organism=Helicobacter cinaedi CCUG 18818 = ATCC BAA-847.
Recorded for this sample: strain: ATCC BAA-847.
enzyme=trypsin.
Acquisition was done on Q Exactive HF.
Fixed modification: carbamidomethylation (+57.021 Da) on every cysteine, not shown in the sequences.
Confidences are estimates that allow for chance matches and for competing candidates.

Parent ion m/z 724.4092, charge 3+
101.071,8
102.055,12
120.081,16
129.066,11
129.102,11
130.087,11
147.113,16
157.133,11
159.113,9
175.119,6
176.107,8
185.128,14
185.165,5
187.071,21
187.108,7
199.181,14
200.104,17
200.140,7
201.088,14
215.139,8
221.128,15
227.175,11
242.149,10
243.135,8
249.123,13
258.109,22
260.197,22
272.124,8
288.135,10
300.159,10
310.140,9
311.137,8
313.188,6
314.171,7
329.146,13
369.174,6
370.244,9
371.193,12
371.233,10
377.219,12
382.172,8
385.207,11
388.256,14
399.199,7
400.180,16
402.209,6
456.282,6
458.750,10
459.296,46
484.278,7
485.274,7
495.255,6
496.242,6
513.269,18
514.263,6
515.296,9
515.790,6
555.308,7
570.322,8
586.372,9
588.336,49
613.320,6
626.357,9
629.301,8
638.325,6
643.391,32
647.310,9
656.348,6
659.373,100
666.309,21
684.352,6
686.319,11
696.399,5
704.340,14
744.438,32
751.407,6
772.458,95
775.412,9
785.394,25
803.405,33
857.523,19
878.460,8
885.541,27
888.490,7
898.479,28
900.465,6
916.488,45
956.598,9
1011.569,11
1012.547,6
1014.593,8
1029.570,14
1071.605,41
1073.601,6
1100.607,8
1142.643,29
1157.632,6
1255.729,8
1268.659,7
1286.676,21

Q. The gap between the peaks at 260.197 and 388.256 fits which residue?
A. gap=128.059; residue=glutamine (Q); residue mass=128.059

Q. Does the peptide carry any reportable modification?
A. No reportable modification.

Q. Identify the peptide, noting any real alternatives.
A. FTGVGGQGVLLAGEILAEAQIK (very high)

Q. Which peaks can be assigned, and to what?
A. 147.113 = y1, 260.197 = y2, 388.256 = y3, 459.296 = y4, 588.336 = y5, 659.373 = y6, 772.458 = y7, 885.541 = y8, 1071.605 = y10, 1142.643 = y11, 1255.729 = y12, 249.123 = b2, 647.310 = b7, 704.340 = b8, 803.405 = b9, 916.488 = b10, 1029.570 = b11, 1100.607 = b12, 1157.632 = b13, 1286.676 = b14, 129.102 = y1-18, 130.087 = y1-17, 370.244 = y3-18, 371.233 = y3-17, 570.322 = y5-18, 288.135 = b3-18, 629.301 = b7-18, 686.319 = b8-18, 785.394 = b9-18, 898.479 = b10-18, 1011.569 = b11-18, 1012.547 = b11-17, 1268.659 = b14-18, 221.128 = a2, 775.412 = a9, 888.490 = a10, 129.066 = int(AG), 157.133 = int(LA-28), 185.128 = int(LA), 187.071 = int(GE), 199.181 = int(LL-28), 200.104 = int(AQ), 201.088 = int(AE), 215.139 = int(EI-28), 227.175 = int(LL), 242.149 = int(QI), 243.135 = int(EI), 258.109 = int(AGE), 272.124 = int(AEA), 311.137 = int(EAQ-18), 313.188 = int(AQI), 314.171 = int(LAE), 329.146 = int(EAQ), 371.193 = int(LAGE), 385.207 = int(LAEA), 400.180 = int(AEAQ), 101.071 = imm. Q, 102.055 = imm. E, 120.081 = imm. F

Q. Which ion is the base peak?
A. The peak at m/z 659.373 belongs to y6, i.e. the last 6 residues (AEAQIK), charge 1+.